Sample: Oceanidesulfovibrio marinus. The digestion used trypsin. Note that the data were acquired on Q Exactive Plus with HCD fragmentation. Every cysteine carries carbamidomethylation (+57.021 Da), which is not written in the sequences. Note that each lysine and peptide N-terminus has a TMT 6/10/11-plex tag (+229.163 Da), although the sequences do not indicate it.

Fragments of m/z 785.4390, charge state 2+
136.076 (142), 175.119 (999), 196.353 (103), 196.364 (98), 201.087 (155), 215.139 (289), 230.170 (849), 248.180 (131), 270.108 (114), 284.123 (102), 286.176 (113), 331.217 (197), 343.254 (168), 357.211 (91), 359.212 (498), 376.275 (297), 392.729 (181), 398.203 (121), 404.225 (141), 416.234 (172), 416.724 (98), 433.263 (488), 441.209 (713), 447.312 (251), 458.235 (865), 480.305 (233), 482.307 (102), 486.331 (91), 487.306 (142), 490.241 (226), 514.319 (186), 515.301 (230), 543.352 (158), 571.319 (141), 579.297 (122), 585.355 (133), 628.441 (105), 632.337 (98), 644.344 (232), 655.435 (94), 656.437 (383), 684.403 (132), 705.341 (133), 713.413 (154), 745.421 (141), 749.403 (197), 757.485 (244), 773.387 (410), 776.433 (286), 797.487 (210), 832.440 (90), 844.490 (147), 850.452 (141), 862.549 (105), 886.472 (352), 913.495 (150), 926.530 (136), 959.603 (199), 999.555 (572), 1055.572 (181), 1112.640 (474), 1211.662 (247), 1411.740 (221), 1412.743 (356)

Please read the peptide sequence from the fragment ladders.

Given a precursor m/z of 785.4390 and a charge of 2+, the neutral mass equals 1568.863 Da.

y ions in order from the C-terminus, measured from water plus a proton (19.018):
y1 175.119: +156.101 = R
y? 458.235: +283.116 = a mass that would fit P + W
y? 571.319: +113.084 = L/I
y? 684.403: +113.084 = L/I
y? 797.487: +113.084 = L/I
y? 926.530: +129.043 = E
y? 1055.572: +129.042 = E
y? 1211.662: +156.090 = a mass that would fit R, or G + V
MH+ minus the last y ion: 358.21 = E with the terminal +229.16

b series, N-terminal end first, starting from the mass of a proton (1.007):
b1 359.212: +358.205 = E with the terminal +229.16
b2 416.234: +57.022 = G
b3 515.301: +99.067 = V
b4 644.344: +129.043 = E
b5 773.387: +129.043 = E
b6 886.472: +113.085 = L/I
b7 999.555: +113.083 = L/I
b8 1112.640: +113.085 = L/I

Partial sequence: EGVEELLL[283.116]R. Leu and Ile weigh the same, so both are written L.

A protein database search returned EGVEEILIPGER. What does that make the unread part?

PGE accounts for the 283.116 gap (calc. 283.117).
Calculated mass 1568.861 Da; observed 1568.863 Da.

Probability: 0.99
Assignments: [(175.119, "y1"), (458.235, "y4"), (571.319, "y5"), (684.403, "y6"), (797.487, "y7"), (926.530, "y8"), (1055.572, "y9"), (1211.662, "y11"), (359.212, "b1"), (416.234, "b2"), (515.301, "b3"), (644.344, "b4"), (773.387, "b5"), (886.472, "b6"), (999.555, "b7"), (1112.640, "b8"), (441.209, "y4-NH3"), (331.217, "a1"), (487.306, "a3"), (776.433, "precursor-H2O(2+)"), (284.123, "PGE internal"), (230.170, "whole tag")]
Likely also present: NAVAQAEAEGQDVVILDTAGR, charge 3, m/z 786.08; its peaks: y4 404.225, b3 514.319, b4 585.355, y6 632.337, b5 713.413, y7 745.421, y8 844.490, b7 913.495